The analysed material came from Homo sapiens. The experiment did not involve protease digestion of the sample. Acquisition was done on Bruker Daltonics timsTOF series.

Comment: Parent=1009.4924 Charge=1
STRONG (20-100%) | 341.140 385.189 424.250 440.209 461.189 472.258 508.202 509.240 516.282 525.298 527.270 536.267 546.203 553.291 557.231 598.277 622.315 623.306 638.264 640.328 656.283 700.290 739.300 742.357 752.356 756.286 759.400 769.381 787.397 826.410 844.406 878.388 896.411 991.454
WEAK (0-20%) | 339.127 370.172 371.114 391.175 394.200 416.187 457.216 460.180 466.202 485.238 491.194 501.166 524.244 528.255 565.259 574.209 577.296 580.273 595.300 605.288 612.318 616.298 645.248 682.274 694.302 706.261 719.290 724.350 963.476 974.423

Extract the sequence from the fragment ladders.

The 1+ precursor at m/z 1009.4924 corresponds to a neutral mass of 1008.485 Da.

y series, read from the C-terminus, beginning at water plus a proton (19.018):
y? 370.172: +351.154 = a gap, left open
y? 457.216: +87.044 = S
y? 700.290: +243.074 = a gap (could be D + Q, or E + N, in either order)
y? 896.411: +196.121 = a gap (could be P + V, in either order)
Delta mass, final y ion to intact peptide (MH+): 113.08 = L/I

b series (read from the N-terminus; start 1.007, a proton):
b? 424.250: +423.243 = a gap, left open
b? 553.291: +129.041 = E
b? 640.328: +87.037 = S
b? 787.397: +147.069 = F
b? 844.406: +57.009 = G
From the end of the b ladder to the whole peptide (MH+, less water): 147.08 = F

Joining the ladders at b 424.250 and y 700.290: 114.04 = N

Result: L[gap 196.121]NESFGF, incomplete where a mass is shown. L stands for leucine or isoleucine, which have the same mass.

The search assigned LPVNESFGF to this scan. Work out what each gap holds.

The gap of 196.121 is PV, calculated 196.121.
The peptide's calculated mass is 1008.492 Da.

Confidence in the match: confident, 99%
Assignments:
ion	m/z
y3	370.17
b4	424.25
PVNE internal	440.21
y4	457.22
a5	525.30
b5-NH3	536.27
b5	553.29
b6-H2O	622.32
b6-NH3	623.31
b6	640.33
y6-H2O	682.27
y6	700.29
a7	759.40
b7-H2O	769.38
b7	787.40
b8-H2O	826.41
b8	844.41
y8-H2O	878.39
y8	896.41
prec-H2O	991.45